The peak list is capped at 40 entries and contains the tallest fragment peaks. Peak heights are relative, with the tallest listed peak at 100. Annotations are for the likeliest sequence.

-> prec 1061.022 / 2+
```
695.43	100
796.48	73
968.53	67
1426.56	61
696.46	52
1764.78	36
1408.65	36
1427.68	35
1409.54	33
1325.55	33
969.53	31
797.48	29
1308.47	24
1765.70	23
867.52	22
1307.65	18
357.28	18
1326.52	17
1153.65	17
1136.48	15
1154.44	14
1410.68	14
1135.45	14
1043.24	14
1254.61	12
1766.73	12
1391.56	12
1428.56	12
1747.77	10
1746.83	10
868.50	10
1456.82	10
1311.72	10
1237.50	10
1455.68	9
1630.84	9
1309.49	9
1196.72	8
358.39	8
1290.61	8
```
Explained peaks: 357.28 y3, 695.43 y6, 696.46 y6 13C, 796.48 y7, 797.48 y7 13C, 867.52 y8, 868.50 y8 13C, 968.53 y9, 969.53 y9 13C, 1135.45 b11-H2O, 1136.48 b11-NH3, 1196.72 y11, 1237.50 b12-NH3, 1254.61 b12, 1307.65 b13-H2O, 1308.47 b13-NH3, 1309.49 b13-NH3 13C, 1311.72 y12, 1325.55 b13, 1326.52 b13 13C, 1408.65 b14-H2O, 1409.54 b14-H2O 13C, 1426.56 b14, 1427.68 b14 13C, 1455.68 y14, 1456.82 y14 13C, 1746.83 b17-H2O, 1764.78 b17, 1765.70 b17 13C
Top candidate: NTFESSGSDEVTATPQIPIK 90%
Chemical formula: C91H145N23O35
Stretches of unproven order: N1-S6, G7-S8, E10-V11, P15-I17, P18-K20

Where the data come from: Organisms in this study: Bathymodiolus thermophilus and Bathymodiolus azoricus. Experimental condition: material: gill tissue. Proteolysis: trypsin. The fragment scans are low resolution (about ±0.5 m/z).